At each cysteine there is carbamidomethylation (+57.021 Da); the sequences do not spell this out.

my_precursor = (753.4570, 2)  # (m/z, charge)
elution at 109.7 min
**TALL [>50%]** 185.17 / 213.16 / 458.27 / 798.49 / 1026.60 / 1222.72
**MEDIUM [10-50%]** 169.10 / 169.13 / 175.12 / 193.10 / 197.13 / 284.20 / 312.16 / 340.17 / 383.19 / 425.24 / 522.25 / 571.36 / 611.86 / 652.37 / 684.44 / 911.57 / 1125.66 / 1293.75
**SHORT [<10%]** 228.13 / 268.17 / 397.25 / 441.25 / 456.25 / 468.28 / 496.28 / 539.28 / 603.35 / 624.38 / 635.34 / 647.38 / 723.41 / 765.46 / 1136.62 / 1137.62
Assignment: IVAPVDLNLIPSVR
Confidence in the match: near certain, 99%
Other candidates: none close
Mods: none | Chemical formula: C69H120N18O19 | Theoretical neutral mass: 1504.8977 Da | Intensity explained: 89% | Protein's organism: Bombyx mori | Order not fixed by the main ion series: I1-V2, P11-V13
What each peak is: 458.27: y4, 1222.72: y11, 1026.60: y9, 213.16: b2, 185.17: a2, 798.49: y7, 911.57: y8, 1293.75: y12, 571.36: y5, 312.16: int. PVD, 169.13: int. PV-CO, 611.86: y11(2+), 684.44: y6, 1125.66: y10, 197.13: int. PV, 169.10: int. AP, 425.24: int. PVDL, 284.20: b3, 652.37: int. PVDLNL, 175.12: y1, 383.19: int. APVD, 647.38: y12(2+), 441.25: y4-NH3, 539.28: int. PVDLN, 397.25: int. IPSV, 268.17: int. VAP, 456.25: int. DLNL, 228.13: int. LN, 603.35: y11-NH3(2+)

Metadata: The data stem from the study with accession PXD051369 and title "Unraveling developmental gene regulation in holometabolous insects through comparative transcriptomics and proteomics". This sample is of Bombyx mori origin. Sample details: material: whole animal; time: pupa, day 3 post-pupation; stage: pupa. Peptides were generated by digestion with trypsin. Tandem mass spectra were obtained on Orbitrap Exploris 480 by means of HCD fragmentation.